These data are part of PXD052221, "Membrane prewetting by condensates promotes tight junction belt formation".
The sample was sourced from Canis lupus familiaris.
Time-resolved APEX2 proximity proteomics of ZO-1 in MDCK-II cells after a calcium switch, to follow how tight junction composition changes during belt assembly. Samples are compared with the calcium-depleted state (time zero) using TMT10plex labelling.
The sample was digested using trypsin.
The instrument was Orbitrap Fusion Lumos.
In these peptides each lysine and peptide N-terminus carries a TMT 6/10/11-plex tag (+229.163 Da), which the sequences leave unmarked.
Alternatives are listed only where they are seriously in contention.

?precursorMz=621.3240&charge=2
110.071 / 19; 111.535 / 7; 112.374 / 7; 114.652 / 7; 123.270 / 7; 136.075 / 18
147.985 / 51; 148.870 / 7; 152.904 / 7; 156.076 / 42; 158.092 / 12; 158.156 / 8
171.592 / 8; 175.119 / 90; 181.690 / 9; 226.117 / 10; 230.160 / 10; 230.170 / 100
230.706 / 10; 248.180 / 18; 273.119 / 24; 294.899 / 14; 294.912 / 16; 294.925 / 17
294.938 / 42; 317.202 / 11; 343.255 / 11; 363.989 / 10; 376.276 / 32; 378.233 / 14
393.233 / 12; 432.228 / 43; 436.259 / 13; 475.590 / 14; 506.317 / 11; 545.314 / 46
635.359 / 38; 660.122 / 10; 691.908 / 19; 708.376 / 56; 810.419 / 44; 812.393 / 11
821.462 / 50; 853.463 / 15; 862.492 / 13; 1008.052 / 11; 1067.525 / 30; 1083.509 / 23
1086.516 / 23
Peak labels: 230.170 whole tag; 175.119 y1; 708.376 b4; 821.462 b5; 545.314 b3; 810.419 y6; 432.228 b2; 1067.525 b7; 273.119 y2-NH3; 136.075 Imm-Y; 158.092 y1-NH3; 317.202 b1
Rank 1: SDLYLMDR
Confidence: almost certain, 98%
Formula: C51[13C]4H89N12[15N]O17S; Precursor mass error: +0.8 ppm; Bond coverage: 6 of 7